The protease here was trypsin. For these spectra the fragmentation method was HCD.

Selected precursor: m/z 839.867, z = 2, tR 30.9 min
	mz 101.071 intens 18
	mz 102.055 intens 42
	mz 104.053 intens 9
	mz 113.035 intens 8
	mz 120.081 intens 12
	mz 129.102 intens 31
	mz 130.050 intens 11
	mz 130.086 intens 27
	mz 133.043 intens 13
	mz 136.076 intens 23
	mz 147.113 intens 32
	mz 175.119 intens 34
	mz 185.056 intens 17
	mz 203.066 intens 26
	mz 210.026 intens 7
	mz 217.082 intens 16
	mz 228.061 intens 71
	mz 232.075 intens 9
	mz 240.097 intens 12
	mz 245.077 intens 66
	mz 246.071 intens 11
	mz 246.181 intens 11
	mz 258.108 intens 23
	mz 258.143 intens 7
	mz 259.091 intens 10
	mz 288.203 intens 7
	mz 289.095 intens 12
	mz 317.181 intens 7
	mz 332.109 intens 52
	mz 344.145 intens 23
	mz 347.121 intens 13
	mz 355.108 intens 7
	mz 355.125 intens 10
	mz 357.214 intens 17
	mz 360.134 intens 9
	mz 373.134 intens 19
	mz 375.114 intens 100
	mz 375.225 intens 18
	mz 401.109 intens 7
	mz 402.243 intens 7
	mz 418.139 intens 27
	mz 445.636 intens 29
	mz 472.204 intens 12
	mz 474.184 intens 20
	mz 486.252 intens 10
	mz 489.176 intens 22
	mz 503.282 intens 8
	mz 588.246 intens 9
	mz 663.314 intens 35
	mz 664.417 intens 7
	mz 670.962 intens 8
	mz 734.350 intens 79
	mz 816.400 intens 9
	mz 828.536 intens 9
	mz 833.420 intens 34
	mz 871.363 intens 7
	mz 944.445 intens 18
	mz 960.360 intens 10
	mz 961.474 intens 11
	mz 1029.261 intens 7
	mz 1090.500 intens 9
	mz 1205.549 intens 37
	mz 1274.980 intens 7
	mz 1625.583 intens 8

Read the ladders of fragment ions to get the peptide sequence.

With m/z 839.867 and charge 2+, the precursor has a neutral mass of 1677.719 Da.

y ions in order from the C-terminus, measured from water plus a proton (19.018):
y1 147.113: +128.095 = K
y2 246.181: +99.068 = V
y3 375.225: +129.044 = E
y4 503.282: +128.057 = Q
y5 663.314: +160.032 = C(+57.02)
y6 734.350: +71.036 = A
y7 833.420: +99.070 = V
y8 961.474: +128.054 = Q
y10 1205.549: +244.075 = a mass that would fit D + E, or M(+15.99) + P
Spacing between the final y ion and MH+: 473.18 = a gap, not read here

b series, read from the N-terminus, beginning at a proton (1.007):
b2 246.071: +245.064 = a mass that would fit M + N
b3 375.114: +129.043 = E
b4 474.184: +99.070 = V

Result: {245.064}EV{244.075}QVAC(cam)QEVK, incomplete where a mass is shown.

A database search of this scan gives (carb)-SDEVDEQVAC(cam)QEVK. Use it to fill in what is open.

Gap 245.064 -> (carb)-SD (245.065)
Gap 244.075 -> DE (244.070)
Its calculated mass is 1677.715 Da, and the precursor gives 1677.719.

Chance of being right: 0.99
Fragment matches:
147.113 y1
246.181 y2
375.225 y3
503.282 y4
663.314 y5
734.350 y6
833.420 y7
961.474 y8
1205.549 y10
246.071 b2
375.114 b3
474.184 b4
129.102 y1-18
130.086 y1-17
357.214 y3-18
486.252 y4-17
816.400 y7-17
944.445 y8-17
228.061 b2-18
347.121 a3
217.082 internal-DE-28
232.075 internal-AC(cam)
240.097 internal-EQ-18
245.077 internal-DE
258.108 internal-EQ
289.095 internal-C(cam)Q
344.145 internal-DEV
355.125 internal-DEQ-18
360.134 internal-AC(cam)Q
373.134 internal-DEQ
418.139 internal-C(cam)QE
472.204 internal-VDEQ
489.176 internal-AC(cam)QE
101.071 immonium Q
102.055 immonium E
133.043 immonium C(cam)